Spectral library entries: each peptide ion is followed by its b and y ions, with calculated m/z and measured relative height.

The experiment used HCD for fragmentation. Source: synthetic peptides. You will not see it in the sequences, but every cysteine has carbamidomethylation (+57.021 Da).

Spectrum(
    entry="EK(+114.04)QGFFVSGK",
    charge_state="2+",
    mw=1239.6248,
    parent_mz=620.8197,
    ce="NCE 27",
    mz_values=[147.113, 204.134, 291.166, 371.200, 372.188, 390.235, 500.246, 537.303, 556.298, 684.372, 704.336, 741.393, 869.452, 950.473, 1037.505, 1094.526],
    intensity_values=[80, 260, 999, 70, 190, 330, 130, 450, 160, 130, 20, 869, 799, 80, 20, 10],
    annotation=["y1", "y2", "y3", "y7(2+)", "b2", "y4", "b3", "y5", "y9(2+)", "y6", "b5", "y7", "y8", "b7", "b8", "b9"]
)

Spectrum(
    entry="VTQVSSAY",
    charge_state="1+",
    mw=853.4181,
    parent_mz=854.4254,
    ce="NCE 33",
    mz_values=[182.081, 201.123, 253.118, 329.182, 340.150, 427.182, 428.250, 515.282, 526.251, 602.314, 654.309, 673.352],
    intensity_values=[103, 118, 103, 999, 59, 44, 294, 118, 44, 29, 29, 29],
    annotation=["y1", "b2", "y2", "b3", "y3", "y4", "b4", "b5", "y5", "b6", "y6", "b7"]
)

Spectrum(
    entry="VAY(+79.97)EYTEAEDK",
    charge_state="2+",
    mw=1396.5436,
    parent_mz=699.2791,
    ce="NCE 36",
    mz_values=[147.113, 171.113, 262.140, 391.182, 414.142, 462.219, 543.185, 591.262, 649.745, 692.310, 706.248, 855.373, 984.416, 1227.445, 1298.482],
    intensity_values=[330, 799, 779, 310, 659, 989, 250, 549, 50, 999, 20, 959, 599, 579, 290],
    annotation=["y1", "b2", "y2", "y3", "b3", "y4", "b4", "y5", "y10(2+)", "y6", "b5", "y7", "y8", "y9", "y10"]
)

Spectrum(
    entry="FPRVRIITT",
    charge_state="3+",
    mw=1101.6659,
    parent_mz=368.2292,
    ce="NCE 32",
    mz_values=[120.066, 221.113, 328.703, 385.245, 429.780, 441.787, 478.306, 492.311, 656.399, 769.483],
    intensity_values=[420, 40, 999, 290, 20, 160, 699, 110, 20, 20],
    annotation=["y1", "y2", "b5(2+)", "b6(2+)", "y7(2+)", "b7(2+)", "y8(2+)", "b8(2+)", "b5", "b6"]
)

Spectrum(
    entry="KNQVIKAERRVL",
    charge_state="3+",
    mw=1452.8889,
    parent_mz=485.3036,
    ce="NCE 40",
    mz_values=[132.102, 243.145, 272.190, 372.230, 387.271, 436.277, 492.819, 542.353, 543.373, 606.383, 663.404, 672.415, 743.452, 871.547, 984.631],
    intensity_values=[90, 40, 50, 10, 40, 100, 120, 220, 120, 360, 999, 10, 20, 20, 30],
    annotation=["y1", "b2", "y4(2+)", "y6(2+)", "y3", "y7(2+)", "y8(2+)", "y9(2+)", "y4", "y10(2+)", "y11(2+)", "y5", "y6", "y7", "y8"]
)